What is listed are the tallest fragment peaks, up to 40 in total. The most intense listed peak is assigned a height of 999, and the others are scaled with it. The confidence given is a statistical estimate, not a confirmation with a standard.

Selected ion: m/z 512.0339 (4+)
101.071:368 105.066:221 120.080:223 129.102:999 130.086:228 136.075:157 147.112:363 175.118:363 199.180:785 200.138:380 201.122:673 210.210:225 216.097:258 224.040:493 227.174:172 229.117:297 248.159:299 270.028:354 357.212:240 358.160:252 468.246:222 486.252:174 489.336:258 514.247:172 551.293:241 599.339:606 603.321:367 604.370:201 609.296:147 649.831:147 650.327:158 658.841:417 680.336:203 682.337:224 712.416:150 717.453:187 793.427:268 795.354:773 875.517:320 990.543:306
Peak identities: 147.112 = y1+, 248.159 = y2+, 489.336 = y4+, 604.370 = y5+, 717.453 = y6+, 875.517 = y8+, 990.543 = y9+, 603.321 = y11++, 357.212 = b3+, 599.339 = b5+, 712.416 = b6+, 129.102 = y1-H2O+, 130.086 = y1-NH3+, 551.293 = y10-NH3++, 658.841 = y12-NH3++, 358.160 = int(DLE), 486.252 = int(KDLE), 101.071 = immonium Q
Leading candidate: LKDLEIQSQDGTLDKLTK - confident, 99%
Mods: none | Molecular formula: C88H153N23O32 | Calculated monoisotopic mass: 2044.1052 Da | Intensity explained: 46% | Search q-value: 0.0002 | Neutral mass: 2044.106 Da

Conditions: The enzyme used for digestion was trypsin. The data come from Q Exactive HF.